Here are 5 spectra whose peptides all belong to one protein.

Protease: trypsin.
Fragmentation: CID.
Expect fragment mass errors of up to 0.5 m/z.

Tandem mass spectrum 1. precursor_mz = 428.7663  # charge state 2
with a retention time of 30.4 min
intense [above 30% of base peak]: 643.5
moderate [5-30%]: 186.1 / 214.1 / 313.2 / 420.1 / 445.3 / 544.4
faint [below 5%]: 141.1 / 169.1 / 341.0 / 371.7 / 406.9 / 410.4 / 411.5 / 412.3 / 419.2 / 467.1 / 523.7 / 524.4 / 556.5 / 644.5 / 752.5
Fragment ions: 643.5 = y7, 544.4 = y6, 186.1 = a2, 214.1 = b2, 313.2 = b3, 445.3 = y5, 412.3 = b4, 644.5 = y7 isotope
Best candidate: NVVVGLGAK
Match probability: 99%

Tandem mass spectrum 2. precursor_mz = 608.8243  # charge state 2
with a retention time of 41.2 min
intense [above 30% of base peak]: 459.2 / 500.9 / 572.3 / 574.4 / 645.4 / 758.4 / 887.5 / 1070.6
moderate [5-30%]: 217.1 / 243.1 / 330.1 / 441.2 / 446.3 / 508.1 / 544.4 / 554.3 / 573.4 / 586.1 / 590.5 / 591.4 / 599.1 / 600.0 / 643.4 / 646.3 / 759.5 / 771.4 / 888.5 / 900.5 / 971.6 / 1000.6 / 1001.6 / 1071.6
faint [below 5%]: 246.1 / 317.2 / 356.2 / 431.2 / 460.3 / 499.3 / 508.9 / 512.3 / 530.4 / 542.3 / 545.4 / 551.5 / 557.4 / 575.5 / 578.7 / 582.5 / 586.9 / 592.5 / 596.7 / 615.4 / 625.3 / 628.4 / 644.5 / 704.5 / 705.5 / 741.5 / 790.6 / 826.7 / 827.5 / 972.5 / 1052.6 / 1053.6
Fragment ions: 645.4 = y6, 758.4 = y7, 887.5 = y8, 572.3 = b5, 500.9 = y9^2+, 574.4 = y5, 459.2 = b4, 1070.6 = b10, 1000.6 = y9, 600.0 = p-H2O^2+, 643.4 = b6, 446.3 = y4, 971.6 = b9, 330.1 = b3, 646.3 = y6 isotope, 771.4 = b7, 888.5 = y8 isotope, 759.5 = y7 isotope, 554.3 = b5-H2O, 441.2 = b4-H2O, 1001.6 = y9 isotope, 900.5 = b8, 1071.6 = b10 isotope, 573.4 = b5 isotope, 217.1 = b2, 1052.6 = b10-H2O, 972.5 = b9 isotope, 246.1 = y2, 575.5 = y5 isotope, 625.3 = b6-H2O, 644.5 = b6 isotope, 317.2 = y3, 431.2 = a4, 628.4 = y6-NH3, 557.4 = y5-NH3, 460.3 = b4 isotope, 741.5 = y7-NH3, 615.4 = a6
Best candidate: TDIEIAQEAVK
Match probability: 99%

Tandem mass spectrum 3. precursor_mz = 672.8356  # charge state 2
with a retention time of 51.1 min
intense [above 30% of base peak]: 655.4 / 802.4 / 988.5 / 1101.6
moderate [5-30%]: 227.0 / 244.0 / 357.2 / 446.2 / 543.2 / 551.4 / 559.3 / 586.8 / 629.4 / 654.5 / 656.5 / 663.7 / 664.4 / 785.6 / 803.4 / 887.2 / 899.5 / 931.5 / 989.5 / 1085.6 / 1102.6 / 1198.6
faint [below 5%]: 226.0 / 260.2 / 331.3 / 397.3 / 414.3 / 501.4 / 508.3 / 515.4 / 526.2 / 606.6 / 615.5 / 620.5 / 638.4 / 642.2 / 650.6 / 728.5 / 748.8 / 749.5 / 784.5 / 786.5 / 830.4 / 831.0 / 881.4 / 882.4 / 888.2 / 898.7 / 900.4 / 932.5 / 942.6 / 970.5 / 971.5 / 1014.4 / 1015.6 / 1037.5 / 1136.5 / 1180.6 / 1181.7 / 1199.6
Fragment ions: 988.5 = y9, 1101.6 = y10, 802.4 = y7, 989.5 = y9 isotope, 244.0 = b2, 551.4 = y10^2+, 446.2 = y4, 1102.6 = y10 isotope, 663.7 = p-H2O^2+, 931.5 = y8, 357.2 = b3, 1198.6 = b11, 543.2 = b5, 899.5 = b8, 559.3 = y5, 803.4 = y7 isotope, 227.0 = b2-NH3, 1085.6 = b10, 1014.4 = b9, 414.3 = b4, 331.3 = y3, 397.3 = b4-NH3, 615.5 = y11^2+, 226.0 = b2-H2O, 882.4 = b8-NH3, 1199.6 = b11 isotope, 932.5 = y8 isotope, 260.2 = y2, 900.4 = b8 isotope, 526.2 = b5-NH3, 1180.6 = b11-H2O, 970.5 = y9-H2O, 1015.6 = b9 isotope, 881.4 = b8-H2O, 784.5 = y7-H2O
Best candidate: DQLGEENLDALK
Match probability: 99%

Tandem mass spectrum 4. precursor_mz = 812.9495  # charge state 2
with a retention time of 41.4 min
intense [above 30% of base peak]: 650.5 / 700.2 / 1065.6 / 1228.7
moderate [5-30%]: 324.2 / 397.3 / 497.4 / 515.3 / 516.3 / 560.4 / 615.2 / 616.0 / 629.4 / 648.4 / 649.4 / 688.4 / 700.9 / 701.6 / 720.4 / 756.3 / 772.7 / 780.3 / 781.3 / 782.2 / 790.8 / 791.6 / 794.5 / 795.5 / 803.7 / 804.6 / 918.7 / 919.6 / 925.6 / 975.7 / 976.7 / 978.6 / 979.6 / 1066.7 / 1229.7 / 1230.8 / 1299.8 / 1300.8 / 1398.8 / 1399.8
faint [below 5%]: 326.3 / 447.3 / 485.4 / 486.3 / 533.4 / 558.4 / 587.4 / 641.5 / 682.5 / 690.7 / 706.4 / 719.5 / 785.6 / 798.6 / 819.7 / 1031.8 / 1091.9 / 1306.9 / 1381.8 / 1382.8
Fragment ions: 700.2 = y13^2+, 1065.6 = y10, 650.5 = y12^2+, 1228.7 = y11, 515.3 = y5, 1229.7 = y11 isotope, 615.2 = y11^2+, 1066.7 = y10 isotope, 978.6 = y9, 1299.8 = y12, 1398.8 = y13, 1300.8 = y12 isotope, 979.6 = y9 isotope, 925.6 = b8, 629.4 = b6-H2O, 516.3 = y5 isotope, 1399.8 = y13 isotope, 560.4 = b5, 497.4 = y5-H2O, 397.3 = b4, 326.3 = b3, 533.4 = y10^2+, 682.5 = y7-H2O, 1306.9 = b12, 1381.8 = y13-NH3
Best candidate: IIVAYSYDGKPVTAK
Match probability: 99%

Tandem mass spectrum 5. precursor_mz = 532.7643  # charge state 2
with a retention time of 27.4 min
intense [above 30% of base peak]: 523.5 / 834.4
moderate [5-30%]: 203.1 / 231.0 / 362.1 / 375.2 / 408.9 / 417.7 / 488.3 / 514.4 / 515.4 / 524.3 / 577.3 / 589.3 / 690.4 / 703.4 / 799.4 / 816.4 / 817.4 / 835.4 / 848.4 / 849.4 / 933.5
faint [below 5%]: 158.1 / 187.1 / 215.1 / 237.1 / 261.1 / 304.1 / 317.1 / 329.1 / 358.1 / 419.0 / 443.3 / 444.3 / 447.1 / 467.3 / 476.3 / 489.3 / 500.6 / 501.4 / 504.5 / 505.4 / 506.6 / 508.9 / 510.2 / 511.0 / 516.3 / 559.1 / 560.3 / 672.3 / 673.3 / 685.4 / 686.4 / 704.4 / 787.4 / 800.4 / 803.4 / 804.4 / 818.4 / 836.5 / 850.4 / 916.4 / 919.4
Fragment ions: 834.4 = y7, 523.5 = p-H2O^2+, 703.4 = y6, 231.0 = b2, 203.1 = a2, 835.4 = y7 isotope, 417.7 = y7^2+, 375.2 = y3, 817.4 = y7-NH3, 488.3 = y4, 589.3 = y5, 933.5 = y8, 408.9 = y7-H2O^2+, 816.4 = y7-H2O, 690.4 = b6, 362.1 = b3, 577.3 = b5, 476.3 = b4, 261.1 = y2, 673.3 = b6-NH3, 704.4 = y6 isotope, 672.3 = b6-H2O, 467.3 = y8^2+, 787.4 = b7-NH3, 804.4 = b7, 818.4 = y7-NH3 isotope, 686.4 = y6-NH3, 685.4 = y6-H2O, 916.4 = y8-NH3, 489.3 = y4 isotope, 358.1 = y3-NH3
Best candidate: MVMNTLNNK
Match probability: 99%

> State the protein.
Formate--tetrahydrofolate ligase (fhs, A0A1M5PPP1, Butyrivibrio fibrisolvens).

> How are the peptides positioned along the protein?
TDIEIAQEAVK (3-13), NVVVGLGAK (176-184), IIVAYSYDGKPVTAK (222-236), DQLGEENLDALK (343-354), MVMNTLNNK (422-430).

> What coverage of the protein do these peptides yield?
Coverage: 56 of 556 residues, 10%.